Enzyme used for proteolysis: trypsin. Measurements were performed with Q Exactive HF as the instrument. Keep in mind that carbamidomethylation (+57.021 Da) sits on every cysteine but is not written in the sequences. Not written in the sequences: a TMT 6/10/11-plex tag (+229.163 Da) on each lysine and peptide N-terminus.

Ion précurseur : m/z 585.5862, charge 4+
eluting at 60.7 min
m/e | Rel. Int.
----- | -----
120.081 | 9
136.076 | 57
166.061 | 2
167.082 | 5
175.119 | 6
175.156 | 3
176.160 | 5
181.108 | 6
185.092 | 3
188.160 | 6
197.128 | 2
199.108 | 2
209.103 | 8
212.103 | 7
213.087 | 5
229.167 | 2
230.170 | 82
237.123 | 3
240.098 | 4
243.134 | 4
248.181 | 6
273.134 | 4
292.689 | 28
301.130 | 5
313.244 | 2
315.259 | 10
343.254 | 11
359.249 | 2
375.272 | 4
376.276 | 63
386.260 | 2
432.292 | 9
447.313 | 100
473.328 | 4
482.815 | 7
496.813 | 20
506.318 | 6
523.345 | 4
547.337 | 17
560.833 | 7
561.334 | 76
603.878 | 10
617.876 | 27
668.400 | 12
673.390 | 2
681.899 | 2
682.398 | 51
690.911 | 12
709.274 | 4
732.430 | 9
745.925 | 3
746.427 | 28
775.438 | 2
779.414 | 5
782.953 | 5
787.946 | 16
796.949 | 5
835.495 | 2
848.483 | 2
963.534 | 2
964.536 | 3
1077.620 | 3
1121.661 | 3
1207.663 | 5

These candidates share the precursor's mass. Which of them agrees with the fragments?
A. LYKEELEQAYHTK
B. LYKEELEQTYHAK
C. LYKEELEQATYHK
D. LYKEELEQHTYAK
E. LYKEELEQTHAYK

B fits best. Matched b and y ion counts: 11 for A, 14 for B, 11 for C, 12 for D and 12 for E.

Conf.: 99%
Peaks accounted for: 447.31 y2, 230.17 cleaved tag, 561.33 b5²⁺, 376.28 y1, 136.08 imm Y, 682.40 b7²⁺, 746.43 b8²⁺, 292.69 y3²⁺, 617.88 b6²⁺, 496.81 b4²⁺, 787.95 b9-H2O²⁺, 343.25 b1, 315.26 a1, 432.29 b3²⁺, 209.10 internal HA, 181.11 internal HA-CO, 506.32 b2, 796.95 b9²⁺, 779.41 internal YKEE, 301.13 internal YH, 243.13 internal EL, 273.13 internal YH-CO, 1121.66 b5, 848.48 y5, 673.39 b7-H2O²⁺, 359.25 y1-NH3